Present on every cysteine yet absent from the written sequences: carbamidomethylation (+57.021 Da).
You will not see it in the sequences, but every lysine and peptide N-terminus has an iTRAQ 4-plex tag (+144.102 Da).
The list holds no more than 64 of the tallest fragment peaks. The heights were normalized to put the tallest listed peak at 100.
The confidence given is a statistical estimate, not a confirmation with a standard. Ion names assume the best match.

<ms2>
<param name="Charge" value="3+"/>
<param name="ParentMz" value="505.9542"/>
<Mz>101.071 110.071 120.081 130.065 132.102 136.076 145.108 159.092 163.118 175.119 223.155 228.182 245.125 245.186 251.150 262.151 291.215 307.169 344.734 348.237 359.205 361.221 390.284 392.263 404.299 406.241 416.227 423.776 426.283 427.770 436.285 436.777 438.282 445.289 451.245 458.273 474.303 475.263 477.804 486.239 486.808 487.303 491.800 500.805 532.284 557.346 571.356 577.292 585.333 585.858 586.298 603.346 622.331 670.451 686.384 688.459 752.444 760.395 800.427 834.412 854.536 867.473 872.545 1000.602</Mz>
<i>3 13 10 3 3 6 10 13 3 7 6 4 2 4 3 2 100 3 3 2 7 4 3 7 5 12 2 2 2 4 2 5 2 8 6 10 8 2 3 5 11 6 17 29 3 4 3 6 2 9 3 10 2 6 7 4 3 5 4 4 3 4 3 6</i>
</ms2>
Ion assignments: 175.12 y1+, 262.15 y2+, 361.22 y3+, 474.30 y4+, 603.35 y5+, 359.21 b2+, 458.27 b3+, 571.36 b4+, 686.38 b5+, 800.43 b6+, 245.13 y2-NH3+, 585.33 y5-H2O+, 145.11 cleaved tag
Peptide candidates: {"VDVIDNIEIVSR": "very likely"}
Chemical formula: C63[13C]3H114N17[15N]O22
Explained intensity: 17%
Cleavages seen: 10 of 11
Organism: Mus musculus
Neutral mass: 1514.841 Da
Residues whose order the peaks leave open: V1-D2

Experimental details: Sample: Mus musculus. Recorded for this sample: material: sperm; itraq mix: Cmtm4 knockout and wild type. Cleavage enzyme: trypsin. MS used: Q Exactive.